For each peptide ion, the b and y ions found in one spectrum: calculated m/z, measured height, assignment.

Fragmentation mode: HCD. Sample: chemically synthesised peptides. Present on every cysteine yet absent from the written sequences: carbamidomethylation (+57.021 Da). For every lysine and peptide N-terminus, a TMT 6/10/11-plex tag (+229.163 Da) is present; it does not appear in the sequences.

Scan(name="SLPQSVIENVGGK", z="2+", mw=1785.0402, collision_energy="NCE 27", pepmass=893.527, x=[317.202,376.276,430.286,433.297,490.319,527.339,589.387,655.398,678.888,703.430,735.430,742.430,832.473,841.498,945.557,954.582,1044.625,1083.625,1131.657,1197.668,1296.736,1353.758,1356.768,1469.853], rel=[24,7,100,9,30,2,8,10,21,18,8,9,21,18,24,14,5,9,7,4,7,3,41,3], assignment=["b(1)","y(1)","b(2)","y(2)","y(3)","b(3)","y(4)","b(4)","y(11)^2","y(5)","y(12)^2","b(5)","y(6)","b(6)","y(7)","b(7)","y(8)","b(8)","y(9)","b(9)","b(10)","b(11)","y(11)","y(12)"])

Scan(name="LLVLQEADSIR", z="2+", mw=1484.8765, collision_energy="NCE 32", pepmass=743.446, x=[175.119,288.203,343.254,375.235,456.338,490.262,555.407,561.299,668.491,690.342,796.549,818.400,925.592,931.484,996.629,1030.553,1111.656,1143.637,1198.688,1311.772], rel=[36,5,64,100,53,4,56,28,31,9,21,19,22,37,8,35,46,48,11,5], assignment=["y(1)","y(2)","b(1)","y(3)","b(2)","y(4)","b(3)","y(5)","b(4)","y(6)","b(5)","y(7)","b(6)","y(8)","b(7)","y(9)","b(8)","y(10)","b(9)","b(10)"])

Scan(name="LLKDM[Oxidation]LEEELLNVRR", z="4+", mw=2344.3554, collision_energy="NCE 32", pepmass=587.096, x=[175.119,385.753,450.275,464.815,514.796,538.333,594.875,659.396,723.918,724.422,788.439], rel=[50,100,50,75,25,25,25,25,25,75,50], assignment=["y(1)","y(6)^2","y(7)^2","b(4)^2","y(8)^2","b(5)^2","b(6)^2","b(7)^2","b(8)^2","b(14)^3","b(9)^2"])

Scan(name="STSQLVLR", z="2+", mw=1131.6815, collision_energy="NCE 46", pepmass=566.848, x=[175.119,288.203,317.202,387.271,418.250,500.355,505.282,628.414,633.341,715.446,746.425,816.494,845.493], rel=[82,11,13,6,15,5,32,3,100,6,34,4,5], assignment=["y(1)","y(2)","b(1)","y(3)","b(2)","y(4)","b(3)","y(5)","b(4)","y(6)","b(5)","y(7)","b(6)"])

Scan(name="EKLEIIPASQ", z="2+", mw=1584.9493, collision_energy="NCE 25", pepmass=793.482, x=[147.076,234.108,305.146,402.198,515.282,536.344,592.886,641.413,676.931,716.471,720.447,829.555,958.597,1071.681,1184.766,1352.855], rel=[6,16,2,100,8,18,82,8,27,2,26,3,6,18,59,2], assignment=["y(1)","y(2)","y(3)","y(4)","y(5)","b(5)^2","b(6)^2","b(7)^2","b(8)^2","b(2)","b(9)^2","b(3)","b(4)","b(5)","b(6)","b(8)"])

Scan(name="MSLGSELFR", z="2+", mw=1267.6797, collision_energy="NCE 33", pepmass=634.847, x=[175.119,322.187,361.211,435.271,448.243,561.327,564.314,618.348,651.346,705.380,708.367,821.452,834.423,908.484,947.507,1094.575], rel=[100,9,49,56,23,21,2,16,4,18,23,15,92,46,54,22], assignment=["y(1)","y(2)","b(1)","y(3)","b(2)","b(3)","y(4)","b(4)","y(5)","b(5)","y(6)","y(7)","b(6)","y(8)","b(7)","b(8)"])

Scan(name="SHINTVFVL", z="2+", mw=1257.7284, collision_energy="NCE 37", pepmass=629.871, x=[231.170,317.202,341.198,391.722,441.256,454.261,514.790,567.345,681.388,782.436,881.504,1028.573], rel=[8,2,62,100,17,28,2,17,8,9,8,4], assignment=["y(2)","b(1)","b(4)^2","b(5)^2","b(6)^2","b(2)","b(7)^2","b(3)","b(4)","b(5)","b(6)","b(7)"])

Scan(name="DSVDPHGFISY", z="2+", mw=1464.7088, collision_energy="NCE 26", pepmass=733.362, x=[269.113,345.197,432.229,440.722,469.232,529.266,531.298,542.767,599.309,642.825,646.325,723.346,743.377,820.399,880.436,937.458], rel=[1,1,1,5,17,4,1,26,17,8,100,2,3,30,5,1], assignment=["y(2)","b(1)","b(2)","b(6)^2","b(7)^2","y(4)","b(3)","b(8)^2","b(9)^2","b(10)^2","b(4)","y(6)","b(5)","y(7)","b(6)","b(7)"])

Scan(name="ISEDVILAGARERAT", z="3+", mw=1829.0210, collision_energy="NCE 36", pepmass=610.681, x=[120.066,191.103,343.254,347.204,352.196,416.225,430.286,472.767,476.246,529.309,559.329,578.844,636.357,674.356,677.898,700.878,742.420,744.394,760.406,773.424,831.443,886.508,944.527,999.592], rel=[5,1,18,12,2,4,7,4,7,5,9,63,12,95,5,4,11,40,6,100,7,50,4,4], assignment=["y(1)","y(2)","b(1)","y(3)","y(6)^2","y(8)^2","b(2)","y(9)^2","y(4)","y(10)^2","b(3)","y(11)^2","y(12)^2","b(4)","b(11)^2","y(13)^2","b(12)^2","y(14)^2","y(7)","b(5)","y(8)","b(6)","y(9)","b(7)"])

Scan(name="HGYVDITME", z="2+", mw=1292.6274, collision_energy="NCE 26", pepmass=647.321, x=[148.060,279.101,343.695,367.229,380.149,401.208,424.251,457.750,508.274,573.794,587.314,686.382,801.409,914.493,1015.541,1146.582], rel=[20,66,6,6,20,100,2,42,90,10,24,28,80,56,54,4], assignment=["y(1)","y(2)","b(4)^2","b(1)","y(3)","b(5)^2","b(2)","b(6)^2","b(7)^2","b(8)^2","b(3)","b(4)","b(5)","b(6)","b(7)","b(8)"])

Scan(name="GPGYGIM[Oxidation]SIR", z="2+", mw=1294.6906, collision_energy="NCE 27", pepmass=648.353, x=[175.119,287.192,288.203,375.235,441.266,505.260,522.270,604.329,661.351,692.376,774.435,921.470,1008.502,1009.514,1121.586], rel=[100,61,12,8,8,13,4,19,19,8,27,9,9,17,18], assignment=["y(1)","b(1)","y(2)","y(3)","b(3)","y(9)^2","y(4)","b(4)","b(5)","y(6)","b(6)","b(7)","b(8)","y(9)","b(9)"])

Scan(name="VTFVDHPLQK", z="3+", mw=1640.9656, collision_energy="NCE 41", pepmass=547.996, x=[309.213,329.239,357.739,376.276,426.269,430.286,464.758,504.334,533.316,577.355,617.418,676.423,714.471,791.450,928.509,966.557], rel=[1,22,6,41,1,25,13,63,3,36,40,17,43,100,7,1], assignment=["y(3)^2","b(1)","y(4)^2","y(1)","y(5)^2","b(2)","b(6)^2","y(2)","y(7)^2","b(3)","y(3)","b(4)","y(4)","b(5)","b(6)","y(6)"])

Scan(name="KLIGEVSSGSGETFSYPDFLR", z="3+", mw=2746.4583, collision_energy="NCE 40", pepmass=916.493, x=[175.119,288.203,294.218,350.760,407.302,435.271,435.812,500.334,549.868,587.428,593.384,636.900,647.351,665.411,700.512,708.927,737.438,801.959,810.414,813.596,852.483,870.618,897.446,999.660,1044.515,1098.729,1145.563,1331.627,1418.659,1475.680,1562.712,1649.744], rel=[63,8,23,27,24,72,21,100,27,31,28,14,39,10,22,9,13,16,14,12,16,11,38,33,29,7,22,14,9,15,7,8], assignment=["y(1)","y(2)","b(1)^2","b(2)^2","b(3)^2","y(3)","b(4)^2","b(5)^2","b(6)^2","b(1)","b(7)^2","b(8)^2","y(5)","b(9)^2","b(2)","b(10)^2","b(11)^2","b(12)^2","y(6)","b(3)","b(13)^2","b(4)","y(7)","b(5)","y(8)","b(6)","y(9)","y(11)","y(12)","y(13)","y(14)","y(15)"])